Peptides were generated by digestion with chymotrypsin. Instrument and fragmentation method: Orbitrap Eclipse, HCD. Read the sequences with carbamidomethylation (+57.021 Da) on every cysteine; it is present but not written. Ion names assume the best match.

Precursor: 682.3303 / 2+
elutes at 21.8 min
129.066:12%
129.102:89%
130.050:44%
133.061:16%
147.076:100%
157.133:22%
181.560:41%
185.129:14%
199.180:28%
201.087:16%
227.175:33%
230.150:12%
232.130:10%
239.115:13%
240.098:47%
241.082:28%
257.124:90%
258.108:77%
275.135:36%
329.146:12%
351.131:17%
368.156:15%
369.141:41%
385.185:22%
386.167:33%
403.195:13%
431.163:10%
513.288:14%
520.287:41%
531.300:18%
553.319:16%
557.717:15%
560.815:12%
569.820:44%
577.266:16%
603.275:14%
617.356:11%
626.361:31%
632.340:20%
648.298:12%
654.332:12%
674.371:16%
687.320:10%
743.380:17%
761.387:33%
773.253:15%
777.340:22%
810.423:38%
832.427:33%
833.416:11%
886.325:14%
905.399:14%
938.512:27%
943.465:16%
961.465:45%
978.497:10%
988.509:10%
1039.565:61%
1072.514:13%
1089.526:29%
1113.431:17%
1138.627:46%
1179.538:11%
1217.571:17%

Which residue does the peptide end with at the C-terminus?
Glutamine, written Q.

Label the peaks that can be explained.
147.076 → y1 +Q
275.135 → y2 +Q
403.195 → y3 +Q
603.275 → y5 +AE
1179.538 → y10
185.129 → b2 +AL
531.300 → b5 +KSM
632.340 → b6 +T
761.387 → b7 +E
832.427 → b8 +A
961.465 → b9 +E
1089.526 → b10 +Q
1217.571 → b11 +Q
129.066 → y1-H2O
130.050 → y1-NH3
257.124 → y2-H2O
258.108 → y2-NH3
385.185 → y3-H2O
386.167 → y3-NH3
513.288 → b5-H2O
743.380 → b7-H2O
943.465 → b9-H2O
1072.514 → b10-NH3
157.133 → a2
329.146 → int(AEQ)

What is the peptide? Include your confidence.
1. ALKSMTEAEQQQ (0.99)

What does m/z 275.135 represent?
m/z 275.135 represents y2, namely the last 2 residues (QQ), charge 1+.